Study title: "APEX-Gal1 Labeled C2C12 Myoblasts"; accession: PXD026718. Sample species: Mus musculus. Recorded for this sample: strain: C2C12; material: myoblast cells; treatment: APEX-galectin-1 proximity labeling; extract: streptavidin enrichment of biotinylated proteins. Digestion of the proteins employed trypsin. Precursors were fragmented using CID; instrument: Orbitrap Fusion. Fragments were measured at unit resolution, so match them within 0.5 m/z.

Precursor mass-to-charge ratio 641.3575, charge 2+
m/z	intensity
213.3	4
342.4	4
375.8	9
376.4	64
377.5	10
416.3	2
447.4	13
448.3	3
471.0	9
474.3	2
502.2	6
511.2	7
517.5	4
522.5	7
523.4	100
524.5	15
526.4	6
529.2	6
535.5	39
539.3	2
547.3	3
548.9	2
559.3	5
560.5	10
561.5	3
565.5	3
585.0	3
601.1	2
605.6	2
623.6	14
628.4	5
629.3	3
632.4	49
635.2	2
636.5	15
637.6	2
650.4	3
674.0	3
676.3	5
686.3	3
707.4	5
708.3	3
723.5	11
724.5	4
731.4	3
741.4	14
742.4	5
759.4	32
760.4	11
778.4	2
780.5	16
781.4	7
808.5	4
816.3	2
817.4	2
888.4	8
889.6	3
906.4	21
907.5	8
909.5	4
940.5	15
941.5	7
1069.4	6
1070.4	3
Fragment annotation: {"b(2)": 213.3, "b(3)": 342.4, "y(1)": 376.4, "y(1) 13C": 377.5, "y(6)²⁺": 471.0, "b(4)": 502.2, "y(2)": 523.4, "y(2) 13C": 524.5, "y(7)²⁺": 535.5, "b(5)": 559.3, "b(6)-H2O": 628.4, "prec-H2O²⁺": 632.4, "y(3)": 636.5, "y(3) 13C": 637.6, "y(4)": 723.5, "y(4) 13C": 724.5, "b(7)-H2O": 741.4, "b(7)-H2O 13C": 742.4, "b(7)": 759.4, "b(7) 13C": 760.4, "y(5)": 780.5, "y(5) 13C": 781.4, "b(8)-H2O": 888.4, "b(8)-H2O 13C": 889.6, "b(8)": 906.4, "b(8) 13C": 907.5, "y(6)": 940.5, "y(6) 13C": 941.5}
Top candidate: LVEC[Carbamidomethyl]GSLFK[TMT6plex] [99%]
Modified residues: carbamidomethylation on C4 and a TMT 6/10/11-plex tag on K9; Monoisotopic mass: 1280.7001 Da; Error: +0.2 ppm; Intensity explained: 76%; Precursor neutral mass: 1280.700 Da